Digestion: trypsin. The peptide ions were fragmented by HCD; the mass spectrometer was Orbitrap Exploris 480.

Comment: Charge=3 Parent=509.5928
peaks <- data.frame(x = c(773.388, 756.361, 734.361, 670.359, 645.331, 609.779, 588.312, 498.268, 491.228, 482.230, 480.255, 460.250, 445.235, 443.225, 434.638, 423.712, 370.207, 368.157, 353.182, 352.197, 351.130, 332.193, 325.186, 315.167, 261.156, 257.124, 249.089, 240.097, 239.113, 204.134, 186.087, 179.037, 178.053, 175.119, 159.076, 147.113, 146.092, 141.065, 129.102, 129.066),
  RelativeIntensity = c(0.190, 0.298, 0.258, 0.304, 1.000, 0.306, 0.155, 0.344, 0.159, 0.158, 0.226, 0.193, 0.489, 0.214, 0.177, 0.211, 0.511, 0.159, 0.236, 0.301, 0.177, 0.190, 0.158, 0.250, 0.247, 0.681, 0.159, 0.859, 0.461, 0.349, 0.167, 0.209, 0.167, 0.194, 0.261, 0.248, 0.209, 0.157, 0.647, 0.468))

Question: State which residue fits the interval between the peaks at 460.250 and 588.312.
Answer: The separation is 128.062, consistent with glutamine (Q) at residue mass 128.059.

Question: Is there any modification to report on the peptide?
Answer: No, there is none to report.

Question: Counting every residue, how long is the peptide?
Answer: Residue count: 13.

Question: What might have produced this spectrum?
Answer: QQIQQQQGQQQGK - 99%

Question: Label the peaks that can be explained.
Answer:
- y1-H2O, 129.102
- y1, 147.113
- internal QG, 186.087
- y2, 204.134
- b2-H2O, 239.113
- b2-NH3, 240.097
- b2, 257.124
- y3-NH3, 315.167
- y3, 332.193
- b3-H2O, 352.197
- b3-NH3, 353.182
- b3, 370.207
- y4-NH3, 443.225
- y4, 460.250
- b4-H2O, 480.255
- b4, 498.268
- y5, 588.312
- y6, 645.331
- y7-NH3, 756.361
- y7, 773.388

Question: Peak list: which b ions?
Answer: b2, b3 and b4.